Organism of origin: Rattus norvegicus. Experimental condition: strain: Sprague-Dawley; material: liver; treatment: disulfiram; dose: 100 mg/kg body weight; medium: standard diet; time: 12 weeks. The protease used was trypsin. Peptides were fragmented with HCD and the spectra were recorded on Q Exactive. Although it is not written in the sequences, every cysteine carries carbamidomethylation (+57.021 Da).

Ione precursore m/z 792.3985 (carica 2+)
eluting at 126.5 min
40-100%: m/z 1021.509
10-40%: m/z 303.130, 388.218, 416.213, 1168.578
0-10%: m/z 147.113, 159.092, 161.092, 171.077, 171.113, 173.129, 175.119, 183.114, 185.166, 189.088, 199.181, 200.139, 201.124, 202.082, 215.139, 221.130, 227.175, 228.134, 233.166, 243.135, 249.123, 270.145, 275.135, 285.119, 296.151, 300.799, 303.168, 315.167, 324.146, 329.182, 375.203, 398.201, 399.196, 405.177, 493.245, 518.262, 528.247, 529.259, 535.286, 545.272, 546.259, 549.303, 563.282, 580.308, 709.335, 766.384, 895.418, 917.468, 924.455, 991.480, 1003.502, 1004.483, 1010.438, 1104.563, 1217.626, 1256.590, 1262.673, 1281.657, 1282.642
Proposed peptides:
1. TSNLFPGTWYLER - 0.99
PTMs: none; Error: +2.8 ppm; Share of listed intensity explained: 72%; Protein match: Hydroxymethylglutaryl-CoA synthase, mitochondrial (Hmgcs2, P22791); Location: 482-494; Protein's organism: Rattus norvegicus; Termini: one end was not made by the enzyme
Marked peaks:
imm W 159.092
a2 161.092
b2-H2O 171.077
y1 175.119
b2 189.088
NL-CO internal 200.139
SN internal 202.082
LE-CO internal 215.139
NL internal 228.134
LE internal 243.135
a3 275.135
b3-H2O 285.119
b3 303.130
SNL internal 315.167
NLF internal 375.203
a4 388.218
b4-H2O 398.201
b4 416.213
a5 535.286
b5-H2O 545.272
b5-NH3 546.259
b5 563.282
y4 580.308
y5 766.384
y7 924.455
y8-H2O 1003.502
b9 1004.483
y8 1021.509
y9 1168.578
y10 1281.657